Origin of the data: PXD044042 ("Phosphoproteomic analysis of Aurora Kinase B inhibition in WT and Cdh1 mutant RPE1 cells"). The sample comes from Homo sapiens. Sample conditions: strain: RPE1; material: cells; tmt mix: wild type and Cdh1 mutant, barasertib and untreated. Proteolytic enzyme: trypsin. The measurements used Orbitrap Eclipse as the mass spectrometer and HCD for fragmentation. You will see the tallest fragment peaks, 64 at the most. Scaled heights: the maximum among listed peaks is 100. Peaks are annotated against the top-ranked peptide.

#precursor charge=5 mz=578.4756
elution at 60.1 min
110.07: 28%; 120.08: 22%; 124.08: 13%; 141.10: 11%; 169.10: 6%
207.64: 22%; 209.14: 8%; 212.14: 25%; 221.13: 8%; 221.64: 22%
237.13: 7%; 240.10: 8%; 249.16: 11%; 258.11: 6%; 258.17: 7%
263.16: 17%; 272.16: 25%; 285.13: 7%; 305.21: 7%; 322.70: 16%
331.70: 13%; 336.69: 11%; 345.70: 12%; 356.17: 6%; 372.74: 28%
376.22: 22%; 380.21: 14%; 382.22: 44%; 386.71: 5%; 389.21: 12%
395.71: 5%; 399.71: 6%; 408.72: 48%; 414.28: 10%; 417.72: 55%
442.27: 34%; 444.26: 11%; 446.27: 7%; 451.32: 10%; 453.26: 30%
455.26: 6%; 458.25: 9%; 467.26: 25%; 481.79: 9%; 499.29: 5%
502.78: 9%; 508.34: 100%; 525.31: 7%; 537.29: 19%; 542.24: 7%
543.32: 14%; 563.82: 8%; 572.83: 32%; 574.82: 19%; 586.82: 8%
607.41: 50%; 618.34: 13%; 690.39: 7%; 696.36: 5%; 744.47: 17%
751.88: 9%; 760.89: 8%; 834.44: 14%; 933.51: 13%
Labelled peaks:
  110.07 imm. H
  120.08 imm. F
  209.14 HV-CO internal
  221.64 b1(2+)
  237.13 HV internal
  240.10 GEA-H2O internal
  258.11 GEA internal
  263.16 b2-H2O(2+)
  272.16 b2(2+)
  285.13 FH internal
  305.21 tag ion
  336.69 b3-H2O(2+)
  345.70 b3(2+)
  356.17 AFH internal
  372.74 y4(2+)
  380.21 b4-H2O(2+)
  389.21 b4(2+)
  408.72 b5-H2O(2+)
  414.28 a1
  417.72 b5(2+)
  442.27 b1
  446.27 y5(2+)
  451.32 y1
  458.25 b6-H2O(2+)
  467.26 b6(2+)
  481.79 y6(2+)
  502.78 b7(2+)
  508.34 y2
  525.31 b2-H2O
  537.29 b8-H3PO4(2+)
  543.32 b2
  574.82 y8(2+)
  586.82 b9-H3PO4(2+)
  607.41 y3
  618.34 y9(2+)
  690.39 b3
  696.36 y11-H3PO4(2+)
  744.47 y4
  760.89 y12-H3PO4(2+)
  834.44 b5
  933.51 b6
Proposed sequence: [+304.2071]-HTFSGVAS[+79.9663]VESS[+79.9663]SGEAFHVGK[+304.2071] (confidence 50%) / [+304.2071]-HTFSGVAS[+79.9663]VES[+79.9663]SSGEAFHVGK[+304.2071] (confidence 45%) / [+304.2071]-HTFSGVAS[+79.9663]VESSS[+79.9663]GEAFHVGK[+304.2071] (confidence 5%)
The doubt is over which residue is modified.
From protein: Alpha-2-HS-glycoprotein (AHSG, P12763); Organism: Bos taurus